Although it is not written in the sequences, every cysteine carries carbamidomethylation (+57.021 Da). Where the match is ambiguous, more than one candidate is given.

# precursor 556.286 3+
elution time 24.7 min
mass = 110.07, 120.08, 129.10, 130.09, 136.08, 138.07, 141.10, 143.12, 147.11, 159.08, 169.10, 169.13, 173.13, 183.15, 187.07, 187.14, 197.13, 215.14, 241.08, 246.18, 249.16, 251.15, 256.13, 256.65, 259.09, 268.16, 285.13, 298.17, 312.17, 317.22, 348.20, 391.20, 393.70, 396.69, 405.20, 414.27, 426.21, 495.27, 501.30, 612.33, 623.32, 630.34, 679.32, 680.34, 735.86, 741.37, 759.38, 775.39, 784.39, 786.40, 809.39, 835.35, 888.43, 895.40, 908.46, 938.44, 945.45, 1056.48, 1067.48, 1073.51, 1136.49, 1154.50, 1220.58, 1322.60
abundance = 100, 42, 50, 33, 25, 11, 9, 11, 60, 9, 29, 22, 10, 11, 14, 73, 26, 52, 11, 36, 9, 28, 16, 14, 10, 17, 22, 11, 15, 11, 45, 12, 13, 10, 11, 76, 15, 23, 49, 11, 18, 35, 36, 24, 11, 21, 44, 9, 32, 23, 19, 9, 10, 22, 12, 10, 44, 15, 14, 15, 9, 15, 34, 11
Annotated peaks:
147.11 y1
246.18 y2
317.22 y3
414.27 y4
501.30 y5
630.34 y6
759.38 y7
888.43 y8
945.45 y9
1073.51 y10
1220.58 y11
679.32 y12²⁺
735.86 y13²⁺
784.39 y14²⁺
197.13 b2
908.46 b8
129.10 y1-H2O
130.09 y1-NH3
612.33 y6-H2O
741.37 y7-H2O
1056.48 y10-NH3
169.13 a2
141.10 internal PA-CO
159.08 internal GE-CO
169.10 internal PA
187.07 internal GE
241.08 internal EE-H2O
251.15 internal LH
256.13 internal SPA
259.09 internal EE
268.16 internal PAV
285.13 internal HF
348.20 internal PLH
495.27 internal PLHF
623.32 internal PLHFQ
110.07 immonium H
120.08 immonium F
Interpretation: VPLHFQGEEESPAVK
ID confidence: firm
Modifications: none; Chemical formula: C75H115N19O24; Matched intensity: 70%; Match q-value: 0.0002; Measured neutral mass: 1665.836 Da

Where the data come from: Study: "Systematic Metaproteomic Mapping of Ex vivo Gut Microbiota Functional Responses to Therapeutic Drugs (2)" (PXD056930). Recorded for this sample: organism: human gut metagenome; material: feces (ex vivo cultured gut microbiota). The digesting enzyme was trypsin. MS instrument: Orbitrap Exploris 480 | fragmentation: HCD.